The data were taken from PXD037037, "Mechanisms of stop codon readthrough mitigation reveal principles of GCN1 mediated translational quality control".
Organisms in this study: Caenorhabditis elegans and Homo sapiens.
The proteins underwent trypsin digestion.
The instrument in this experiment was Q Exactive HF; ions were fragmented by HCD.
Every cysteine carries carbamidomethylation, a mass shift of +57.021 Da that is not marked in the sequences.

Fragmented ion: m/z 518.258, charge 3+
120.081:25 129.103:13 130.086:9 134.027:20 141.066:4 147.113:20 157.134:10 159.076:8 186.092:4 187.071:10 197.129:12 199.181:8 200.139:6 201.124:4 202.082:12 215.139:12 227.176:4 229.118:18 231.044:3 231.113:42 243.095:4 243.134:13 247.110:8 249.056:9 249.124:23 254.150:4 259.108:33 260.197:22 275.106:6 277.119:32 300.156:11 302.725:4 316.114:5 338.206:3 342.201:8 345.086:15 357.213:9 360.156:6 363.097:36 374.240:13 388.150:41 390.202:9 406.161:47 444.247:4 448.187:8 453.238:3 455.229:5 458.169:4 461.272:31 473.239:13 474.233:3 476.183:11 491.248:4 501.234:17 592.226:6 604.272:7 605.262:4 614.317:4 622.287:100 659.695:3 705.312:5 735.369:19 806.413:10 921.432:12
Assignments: 120.081 [imm. F]; 129.103 [y1-H2O]; 130.086 [y1-NH3]; 147.113 [y1]; 159.076 [int DA-CO]; 187.071 [int DA]; 199.181 [int II-CO]; 201.124 [int ID-CO]; 215.139 [int EI-CO]; 227.176 [int II]; 229.118 [int ID]; 243.134 [int EI]; 249.124 [a2]; 259.108 [b2-H2O]; 260.197 [y2]; 277.119 [b2]; 300.156 [int IDA]; 342.201 [int IID]; 345.086 [int CSN(deam)-H2O]; 357.213 [y3-H2O]; 363.097 [int CSN(deam)]; 388.150 [b3-H2O]; 390.202 [int FEI]; 406.161 [b3]; 444.247 [y4-H2O]; 476.183 [int LCSN(deam)]; 501.234 [b4-H2O]; 604.272 [y5-H2O]; 605.262 [y5-NH3]; 614.317 [b5-H2O]; 622.287 [y5]; 735.369 [y6]; 806.413 [y7]; 921.432 [y8]
Rank 1: EFEIIDALCSN(deam)LK (tentative)
Neutral mass: 1551.752 Da